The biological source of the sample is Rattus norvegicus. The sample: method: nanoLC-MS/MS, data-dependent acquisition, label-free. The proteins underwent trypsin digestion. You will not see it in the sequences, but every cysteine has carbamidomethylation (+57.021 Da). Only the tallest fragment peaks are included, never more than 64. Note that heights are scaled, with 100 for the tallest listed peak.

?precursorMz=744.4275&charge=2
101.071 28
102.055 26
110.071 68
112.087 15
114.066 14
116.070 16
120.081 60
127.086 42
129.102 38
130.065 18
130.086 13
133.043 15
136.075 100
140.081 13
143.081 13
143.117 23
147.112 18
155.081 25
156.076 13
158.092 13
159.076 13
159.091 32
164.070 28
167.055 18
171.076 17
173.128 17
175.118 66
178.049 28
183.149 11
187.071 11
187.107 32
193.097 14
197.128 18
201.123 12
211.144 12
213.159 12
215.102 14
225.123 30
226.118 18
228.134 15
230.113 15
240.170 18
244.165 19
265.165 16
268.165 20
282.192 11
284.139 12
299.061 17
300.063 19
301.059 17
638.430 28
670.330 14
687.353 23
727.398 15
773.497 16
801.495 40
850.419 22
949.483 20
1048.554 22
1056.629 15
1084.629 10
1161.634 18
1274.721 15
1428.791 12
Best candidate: GRLLVVYPWTQR, 0.99
PTMs: none
Formula: C70H110N20O16
Theoretical neutral mass: 1486.8409 Da
Share of listed intensity explained: 35%
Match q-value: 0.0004
Specificity: one end was not made by the enzyme
Residues whose order the peaks leave open: G1-R2, P8-W9, T10-Q11
Matched peaks:
136.075: imm. Y
175.118: y(1)
801.495: b(7)
159.091: imm. W
101.071: imm. Q
638.430: b(6)
687.353: y(5)
1048.554: y(8)
850.419: y(6)
949.483: y(7)
1161.634: y(9)
773.497: a(7)
112.087: imm. R-NH3
1274.721: y(10)
1056.629: a(9)
670.330: y(5)-NH3
158.092: y(1)-NH3
1084.629: b(9)